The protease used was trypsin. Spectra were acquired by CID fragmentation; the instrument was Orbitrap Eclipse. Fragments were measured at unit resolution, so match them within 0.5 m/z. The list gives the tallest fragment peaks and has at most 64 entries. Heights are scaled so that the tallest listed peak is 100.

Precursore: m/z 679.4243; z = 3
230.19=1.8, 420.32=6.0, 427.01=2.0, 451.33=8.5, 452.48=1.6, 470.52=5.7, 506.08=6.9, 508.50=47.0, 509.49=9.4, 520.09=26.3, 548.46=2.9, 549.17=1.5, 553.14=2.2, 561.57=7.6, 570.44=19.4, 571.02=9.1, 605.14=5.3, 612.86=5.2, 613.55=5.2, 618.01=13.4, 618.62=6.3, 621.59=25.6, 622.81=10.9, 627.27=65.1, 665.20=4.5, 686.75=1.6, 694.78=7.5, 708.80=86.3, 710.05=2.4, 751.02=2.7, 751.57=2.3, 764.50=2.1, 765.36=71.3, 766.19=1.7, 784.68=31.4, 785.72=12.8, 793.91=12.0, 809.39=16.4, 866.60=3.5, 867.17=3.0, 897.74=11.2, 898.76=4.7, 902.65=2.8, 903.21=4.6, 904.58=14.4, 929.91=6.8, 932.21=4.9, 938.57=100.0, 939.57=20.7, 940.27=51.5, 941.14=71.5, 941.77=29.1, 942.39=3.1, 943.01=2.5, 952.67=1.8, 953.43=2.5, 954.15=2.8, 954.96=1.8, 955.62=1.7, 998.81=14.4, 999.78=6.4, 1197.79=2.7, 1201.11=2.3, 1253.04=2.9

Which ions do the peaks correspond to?
451.33: y1
508.50: y2
621.59: y3
784.68: y4
897.74: y5
998.81: y6
809.39: y9++
420.32: b1
427.01: b2++
470.52: b3++
520.09: b4++
570.44: b5++
1253.04: b6
627.27: b6++
708.80: b7++
765.36: b8++
793.91: b9++
561.57: b5-H2O++
618.01: b6-H2O++
452.48: y1 iso1
509.49: y2 iso1
785.72: y4 iso1
898.76: y5 iso1
999.78: y6 iso1

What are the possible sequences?
1) (+304.21)-DK(+304.21)SVTIYLGK(+304.21) 99%

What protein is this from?
S-arrestin (Sag, P20443), residues 20 to 29.

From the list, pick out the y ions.
y1, y2, y3, y4, y5, y6 and y9.

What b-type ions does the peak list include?
b1, b2, b3, b4, b5, b6, b7, b8 and b9.